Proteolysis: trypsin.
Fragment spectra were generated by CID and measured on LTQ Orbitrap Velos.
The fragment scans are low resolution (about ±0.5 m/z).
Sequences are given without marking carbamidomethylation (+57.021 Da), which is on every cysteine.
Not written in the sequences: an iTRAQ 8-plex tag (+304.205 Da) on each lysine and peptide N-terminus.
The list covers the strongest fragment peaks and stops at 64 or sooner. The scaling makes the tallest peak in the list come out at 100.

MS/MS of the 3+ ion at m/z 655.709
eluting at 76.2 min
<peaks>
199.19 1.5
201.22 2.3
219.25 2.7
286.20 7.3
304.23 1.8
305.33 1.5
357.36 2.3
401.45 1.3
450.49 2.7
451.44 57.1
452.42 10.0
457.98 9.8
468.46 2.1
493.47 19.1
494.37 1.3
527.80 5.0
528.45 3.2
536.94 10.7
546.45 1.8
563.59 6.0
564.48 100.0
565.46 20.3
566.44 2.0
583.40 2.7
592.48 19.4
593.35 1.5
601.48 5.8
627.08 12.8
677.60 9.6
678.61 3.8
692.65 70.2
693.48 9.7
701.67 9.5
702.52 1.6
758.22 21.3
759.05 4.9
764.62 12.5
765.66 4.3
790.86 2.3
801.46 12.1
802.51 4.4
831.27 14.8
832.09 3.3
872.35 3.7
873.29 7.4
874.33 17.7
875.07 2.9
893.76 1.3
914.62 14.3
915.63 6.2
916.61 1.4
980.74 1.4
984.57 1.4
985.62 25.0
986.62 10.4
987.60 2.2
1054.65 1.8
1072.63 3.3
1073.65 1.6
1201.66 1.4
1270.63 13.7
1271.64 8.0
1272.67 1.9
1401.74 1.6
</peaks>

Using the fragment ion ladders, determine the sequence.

The precursor appears at m/z 655.709 with charge 3+; its neutral mass is 1964.105 Da.

Reading the y ions from the C-terminus, with water plus a proton (19.018) as the start:
y1 451.44: +432.42 = K(+304.21)
y2 564.48: +113.04 = L/I
y3 677.60: +113.12 = L/I
y4 764.62: +87.02 = S
y6 980.74: +216.12 = tentatively D + T, or E + S, order unknown
From the final y ion to the full peptide (MH+): 984.37 = unidentified residues

Reading from the N-terminal end, the b series starts at a proton (1.007):
b1 468.46: +467.45 = Y with the terminal +304.21
b2 583.40: +114.94 = D
b4 801.46: +218.06 = tentatively A + F, or A + M(+15.99), or M + S, order unknown
b5 914.62: +113.16 = L/I
b6 985.62: +71.00 = A
b7 1072.63: +87.01 = S
b8 1201.66: +129.03 = E

That gives YD[gap 218.06]LASESLLK; these steps do not settle the rest. I and L are not distinguished.

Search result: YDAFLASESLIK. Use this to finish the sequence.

218.06 Da is AF, whose residues add up to 218.106.
The peptide's calculated mass is 1964.108 Da.

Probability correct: 99%
Ion assignments: y1 at 451.44, y2 at 564.48, y3 at 677.60, y4 at 764.62, y6 at 980.74, b1 at 468.46, b2 at 583.40, b4 at 801.46, b5 at 914.62, b5^2 at 457.98, b6 at 985.62, b6^2 at 493.47, b7 at 1072.63, b7^2 at 536.94, b8 at 1201.66, b8^2 at 601.48, b10^2 at 701.67, b11^2 at 758.22, b7-H2O^2 at 527.80, b8-H2O^2 at 592.48, b9-H2O at 1270.63, y1+i at 452.42, y2+i at 565.46, y3+i at 678.61, y4+i at 765.66, b4+i at 802.51, b5+i at 915.63, b6+i at 986.62, b7+i at 1073.65, b9-H2O+i at 1271.64